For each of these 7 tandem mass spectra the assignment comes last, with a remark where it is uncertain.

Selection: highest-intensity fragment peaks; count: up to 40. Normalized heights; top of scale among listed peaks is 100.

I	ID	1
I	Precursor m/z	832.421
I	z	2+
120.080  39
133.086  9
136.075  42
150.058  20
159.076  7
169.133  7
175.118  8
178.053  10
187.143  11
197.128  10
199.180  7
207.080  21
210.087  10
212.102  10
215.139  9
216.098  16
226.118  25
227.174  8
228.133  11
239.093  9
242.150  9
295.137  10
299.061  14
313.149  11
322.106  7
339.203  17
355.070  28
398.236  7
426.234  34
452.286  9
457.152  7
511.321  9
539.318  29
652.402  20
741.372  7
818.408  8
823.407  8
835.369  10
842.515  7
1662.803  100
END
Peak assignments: y1 150.058, y2 207.080, y3 322.106, b3 313.149, b4 426.234, b5 539.318, b6 652.402, b3-H2O 295.137, a4 398.236, a5 511.321, precursor-H2O++ 823.407, internal PQL 339.203, internal PQLL 452.286, Imm-Y 136.075
ID: SPQLLIYGATNLADGM
Estimated confidence: high, 90%
Share of listed intensity explained: 38%
Protein: Immunoglobulin kappa chain variable 12-89 (Igkv12-89, A0A0G2JGW8)
Cleavage: one end was not made by the enzyme

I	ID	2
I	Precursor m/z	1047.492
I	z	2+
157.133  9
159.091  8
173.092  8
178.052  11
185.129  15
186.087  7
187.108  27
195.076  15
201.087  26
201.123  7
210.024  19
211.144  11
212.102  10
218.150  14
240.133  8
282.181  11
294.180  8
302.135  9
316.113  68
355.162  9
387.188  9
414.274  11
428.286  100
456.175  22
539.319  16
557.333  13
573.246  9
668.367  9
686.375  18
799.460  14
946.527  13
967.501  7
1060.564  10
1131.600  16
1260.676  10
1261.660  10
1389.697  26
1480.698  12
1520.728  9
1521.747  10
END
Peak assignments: y2 218.150, y4 428.286, y5 557.333, y6 686.375, y7 799.460, y8 946.527, y9 1060.564, y10 1131.600, y12 1389.697, y13 1520.728, b2 201.087, b3 316.113, b6 573.246, y2-NH3 201.123, y5-H2O 539.319, y6-H2O 668.367, a2 173.092, internal LA-CO 157.133, internal LA 185.129, internal AN 186.087, internal VS 187.108, internal PL 211.144, internal PLA 282.181, internal DVS 302.135
ID: AEDVSAMEEANFLEEPLAK isolated at M+1
Estimated confidence: very high, 99%
Share of listed intensity explained: 72%
Protein: SH3 domain-containing protein 21 (Sh3d21, Q7TSG5)

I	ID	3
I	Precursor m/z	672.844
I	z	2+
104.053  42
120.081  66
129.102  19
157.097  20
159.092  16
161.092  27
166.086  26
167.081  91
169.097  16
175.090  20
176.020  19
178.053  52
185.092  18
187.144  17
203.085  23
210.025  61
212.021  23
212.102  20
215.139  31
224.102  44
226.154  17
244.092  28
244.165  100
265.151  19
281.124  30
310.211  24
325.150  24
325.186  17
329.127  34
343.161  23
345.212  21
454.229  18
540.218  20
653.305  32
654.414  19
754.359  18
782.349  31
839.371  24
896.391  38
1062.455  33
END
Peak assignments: y2 161.092, b2 244.092, b3 343.161, b3-H2O 325.150, b7-H2O 754.359, Imm-M 104.053
ID: ENVLTQSPAIMAA
Estimated confidence: very low, 30%

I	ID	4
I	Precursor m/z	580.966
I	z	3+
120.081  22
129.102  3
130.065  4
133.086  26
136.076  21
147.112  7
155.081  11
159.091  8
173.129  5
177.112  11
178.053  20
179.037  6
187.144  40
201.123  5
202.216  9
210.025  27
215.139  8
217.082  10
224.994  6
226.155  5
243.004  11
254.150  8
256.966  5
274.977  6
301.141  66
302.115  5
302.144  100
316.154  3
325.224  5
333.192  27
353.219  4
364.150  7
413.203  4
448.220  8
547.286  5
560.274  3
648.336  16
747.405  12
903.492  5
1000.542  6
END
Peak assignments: y1 147.112, y2 333.192, y3 448.220, y4 547.286, y5 648.336, y6 747.405, y8 903.492, y9 1000.542, b2 215.139, y1-H2O 129.102, y5-NH3++ 316.154, b4-H2O 413.203, b5-H2O 560.274, a2 187.144, internal PGV 254.150, internal PGVV 353.219, internal TDF 364.150, Imm-F 120.081, Imm-Y 136.076, Imm-W 159.091
ID: TITDFYPGVVTVDWK
Estimated confidence: very high, 99%
Share of listed intensity explained: 39%
Cleavage: one end was not made by the enzyme

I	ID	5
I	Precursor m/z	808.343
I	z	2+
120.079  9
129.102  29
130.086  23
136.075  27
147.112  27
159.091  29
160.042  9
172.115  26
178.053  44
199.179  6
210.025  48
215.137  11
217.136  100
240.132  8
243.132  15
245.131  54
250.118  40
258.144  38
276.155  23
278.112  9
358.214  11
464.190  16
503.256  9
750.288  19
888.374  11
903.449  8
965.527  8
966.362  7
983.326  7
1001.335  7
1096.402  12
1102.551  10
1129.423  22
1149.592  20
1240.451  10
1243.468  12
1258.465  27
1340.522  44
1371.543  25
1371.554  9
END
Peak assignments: y1 147.112, y2 276.155, y6 750.288, y8 966.362, y9 1129.423, y10 1258.465, y11 1371.554, b2 245.131, b3 358.214, b11 1340.522, y1-H2O 129.102, y1-NH3 130.086, y2-H2O 258.144, y10-H2O 1240.451, a2 217.136, internal LE-CO 215.137, internal LE 243.132, Imm-Y 136.075
ID: MLLEYTDSSYDEK + a sodium ion in place of a proton (+21.982 Da) (site open)
Estimated confidence: high, 90%
Protein: Glutathione S-transferase Mu 1 (Gstm1, P10649)

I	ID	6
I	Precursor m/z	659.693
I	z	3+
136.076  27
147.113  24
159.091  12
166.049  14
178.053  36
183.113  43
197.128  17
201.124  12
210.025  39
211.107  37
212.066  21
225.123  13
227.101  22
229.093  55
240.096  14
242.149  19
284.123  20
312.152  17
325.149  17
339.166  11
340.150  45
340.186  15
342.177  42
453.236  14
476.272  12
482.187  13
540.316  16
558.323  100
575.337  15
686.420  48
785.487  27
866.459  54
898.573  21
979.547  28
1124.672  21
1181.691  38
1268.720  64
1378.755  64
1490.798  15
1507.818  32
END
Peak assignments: y1 147.113, y6 558.323, y7 686.420, y8 785.487, y9 898.573, y11 1124.672, y12 1181.691, y13 1268.720, y15 1507.818, b17++ 866.459, y6-H2O 540.316, y14-H2O 1378.755, y15-NH3 1490.798, b2-H2O 211.107, b3-H2O 339.166, b3-NH3 340.150, b4-NH3 453.236, a2 201.124, internal LQ[-17.0265]-CO 197.128, internal LQ[-17.0265] 225.123, internal PE 227.101, internal Q[-17.0265]Q 240.096, internal QL 242.149, internal GPE 284.123, internal PEL 340.186
ID: EVQLQ[-17.0265]QSGPELVKPGASVK
Estimated confidence: very low, 30%
Could also be: EVQLQQ[-17.0265]SGPELVKPGASVK (very low, 25%); EVQ[-17.0265]LQQSGPELVKPGASVK (very low, 15%)
The site of the modification is ambiguous.

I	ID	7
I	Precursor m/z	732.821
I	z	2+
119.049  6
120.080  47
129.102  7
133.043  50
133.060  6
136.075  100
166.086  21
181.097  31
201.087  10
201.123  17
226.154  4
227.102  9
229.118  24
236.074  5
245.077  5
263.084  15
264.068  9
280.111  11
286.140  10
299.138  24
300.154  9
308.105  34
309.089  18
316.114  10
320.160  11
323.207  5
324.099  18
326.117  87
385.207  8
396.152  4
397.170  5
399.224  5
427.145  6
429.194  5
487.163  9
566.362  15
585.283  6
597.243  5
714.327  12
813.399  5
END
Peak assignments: y1 166.086, y2 326.117, b2 229.118, b3 300.154, b4 429.194, b7 714.327, b8 813.399, y2-H2O 308.105, a2 201.123, internal EA 201.087, internal ED 245.077, internal DLG 286.140, internal AED 316.114, internal GVY 320.160, internal YC[+57.0215] 324.099, internal DLGV 385.207, internal YYC[+57.0215] 487.163, Imm-F 120.080, Imm-C(cam) 133.043, Imm-Y 136.075
ID: VEAEDLGVYYC[+57.0215]F
Estimated confidence: very high, 99%
Share of listed intensity explained: 71%
Cleavage: one end was not made by the enzyme

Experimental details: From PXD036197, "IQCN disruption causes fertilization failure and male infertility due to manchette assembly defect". Material from Mus musculus was analysed. The study examines how loss of the IQ-motif protein IQCN causes sperm head defects and fertilization failure. Calmodulin was immunoprecipitated from testes of wild-type and Iqcn knockout mice (two per group) and co-precipitated proteins were quantified label-free by LC-MS to find calmodulin-binding proteins altered by IQCN loss. Digestion: trypsin. Measured on Q Exactive HF. Where isotope peaks gave a fragment's charge, it was converted to its singly charged m/z.